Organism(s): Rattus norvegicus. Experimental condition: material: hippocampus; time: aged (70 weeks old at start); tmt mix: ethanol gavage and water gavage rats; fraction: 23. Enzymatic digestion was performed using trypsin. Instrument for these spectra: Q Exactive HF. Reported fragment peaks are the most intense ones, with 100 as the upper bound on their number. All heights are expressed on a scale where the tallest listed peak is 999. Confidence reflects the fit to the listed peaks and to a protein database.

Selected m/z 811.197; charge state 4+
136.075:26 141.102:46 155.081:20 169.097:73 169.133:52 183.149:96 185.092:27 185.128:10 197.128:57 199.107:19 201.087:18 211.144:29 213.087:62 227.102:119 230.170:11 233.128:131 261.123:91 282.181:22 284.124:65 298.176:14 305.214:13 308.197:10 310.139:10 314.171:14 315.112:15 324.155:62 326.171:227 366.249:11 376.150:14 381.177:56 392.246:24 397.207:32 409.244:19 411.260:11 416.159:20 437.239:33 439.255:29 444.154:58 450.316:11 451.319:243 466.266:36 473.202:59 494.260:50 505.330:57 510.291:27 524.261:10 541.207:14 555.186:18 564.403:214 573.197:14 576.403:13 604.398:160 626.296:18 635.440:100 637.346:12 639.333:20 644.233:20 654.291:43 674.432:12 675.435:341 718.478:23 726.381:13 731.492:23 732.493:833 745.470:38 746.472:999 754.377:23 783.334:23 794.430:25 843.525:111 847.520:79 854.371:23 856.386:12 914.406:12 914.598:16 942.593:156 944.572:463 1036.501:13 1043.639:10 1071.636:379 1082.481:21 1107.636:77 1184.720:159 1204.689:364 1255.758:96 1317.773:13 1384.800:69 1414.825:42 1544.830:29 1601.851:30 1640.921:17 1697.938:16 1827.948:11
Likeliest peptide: [TMTpro]-SLVAAPVEIAEC[Carbamidomethyl]GPEPIPYPDPALK[TMTpro]
Posterior probability: 0.99
Modified residues: a TMTpro tag on the N-terminus, carbamidomethylation on C12 and a TMTpro tag on K25
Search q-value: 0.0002
Source protein: Neurobeachin (Nbea, A0A8I6AP41)
Location: 1738-1762
Species: Rattus norvegicus
Observed mass: 3240.759 Da
Order not shown by the fragments: P14-E15
Peak assignments:
m/z 746.47: b5
m/z 732.49: y4
m/z 944.57: y6
m/z 1071.64: b8
m/z 1204.69: y8
m/z 675.44: b4
m/z 451.32: y1
m/z 326.17: PVE internal
m/z 564.40: y2
m/z 604.40: b3
m/z 1184.72: b9
m/z 942.59: b7
m/z 233.13: PY-CO internal
m/z 227.10: PE internal
m/z 843.53: b6
m/z 635.44: y3
m/z 183.15: PI-CO internal
m/z 1255.76: b10
m/z 261.12: PY internal
m/z 847.52: y5
m/z 1107.64: y7
m/z 169.10: AP internal
m/z 1384.80: b11
m/z 284.12: GPE internal
m/z 213.09: PD internal
m/z 324.16: PEP internal
m/z 473.20: PYPD internal
m/z 444.15: EC[Carbamidomethyl]GP internal
m/z 505.33: b2
m/z 197.13: PV internal
m/z 381.18: GPEP internal
m/z 169.13: PV-CO internal
m/z 494.26: PDPAL internal
m/z 141.10: AP-CO internal
m/z 1414.83: y10
m/z 437.24: PEPI internal
m/z 397.21: APVE internal
m/z 1601.85: b13
m/z 439.26: PVEI internal
m/z 211.14: PI internal
m/z 1544.83: b12
m/z 185.09: PD-CO internal
m/z 510.29: PVEIA internal
m/z 136.08: Y immonium
m/z 392.25: b1
m/z 718.48: a5
m/z 282.18: PAL internal
m/z 155.08: GP internal
m/z 639.33: PVEIAE internal
m/z 199.11: PE-CO internal
m/z 201.09: AE internal
m/z 1640.92: y12
m/z 914.60: a7
m/z 1697.94: y13
m/z 315.11: C[Carbamidomethyl]GP internal
m/z 376.15: YPD internal
m/z 314.17: EIA internal
m/z 576.40: a3
m/z 1317.77: y9
m/z 305.21: cleaved tag
m/z 1827.95: b15
m/z 1043.64: a8
m/z 185.13: IA internal
m/z 308.20: PIP internal
m/z 310.14: PDP internal